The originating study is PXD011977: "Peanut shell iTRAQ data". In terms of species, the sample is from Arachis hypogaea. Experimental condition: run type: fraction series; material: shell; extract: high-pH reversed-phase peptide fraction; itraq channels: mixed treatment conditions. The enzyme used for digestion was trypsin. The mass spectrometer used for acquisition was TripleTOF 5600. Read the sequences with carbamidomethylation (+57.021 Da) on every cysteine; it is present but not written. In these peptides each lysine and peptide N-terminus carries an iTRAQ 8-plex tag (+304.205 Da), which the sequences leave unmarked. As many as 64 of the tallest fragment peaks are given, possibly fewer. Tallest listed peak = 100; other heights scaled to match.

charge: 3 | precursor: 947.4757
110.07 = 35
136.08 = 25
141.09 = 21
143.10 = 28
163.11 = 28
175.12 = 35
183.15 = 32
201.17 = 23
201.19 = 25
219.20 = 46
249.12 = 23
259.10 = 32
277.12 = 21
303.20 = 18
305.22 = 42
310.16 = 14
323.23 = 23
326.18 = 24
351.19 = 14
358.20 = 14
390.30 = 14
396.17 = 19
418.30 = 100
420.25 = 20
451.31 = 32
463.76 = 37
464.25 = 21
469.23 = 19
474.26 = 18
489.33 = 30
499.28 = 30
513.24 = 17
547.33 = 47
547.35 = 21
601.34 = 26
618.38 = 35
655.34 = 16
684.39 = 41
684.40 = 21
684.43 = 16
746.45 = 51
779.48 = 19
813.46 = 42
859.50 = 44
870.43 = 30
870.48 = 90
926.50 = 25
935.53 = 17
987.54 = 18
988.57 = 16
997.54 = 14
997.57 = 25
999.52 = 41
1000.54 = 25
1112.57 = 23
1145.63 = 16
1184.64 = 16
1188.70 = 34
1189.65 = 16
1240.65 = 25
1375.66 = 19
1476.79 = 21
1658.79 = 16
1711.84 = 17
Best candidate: LEHLEAFGIDGNGALEGPIEEVAR
Confidence in the match: very strong
Other possibilities: -
Mods: only the fixed ones; Intensity explained: 40%; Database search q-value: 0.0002; Residues the ladder does not order: L4-E5, F7-G8, I9-N12, G13-A14, P18-E20, E21-A23
Fragment matches: H immonium = 110.07; y1 = 175.12; tag ion = 305.22; a1 = 390.30; b1 = 418.30; b5^2+ = 463.76; internal-PIEE = 469.23; y4 = 474.26; b6^2+ = 499.28; b2 = 547.35; b8^2+ = 601.34; b3 = 684.40; b4-H2O = 779.48; y7 = 813.46; y8 = 870.48; b5 = 926.50; b6 = 997.57; y9 = 999.52; y10 = 1112.57; y12 = 1240.65; b14-NH3 = 1711.84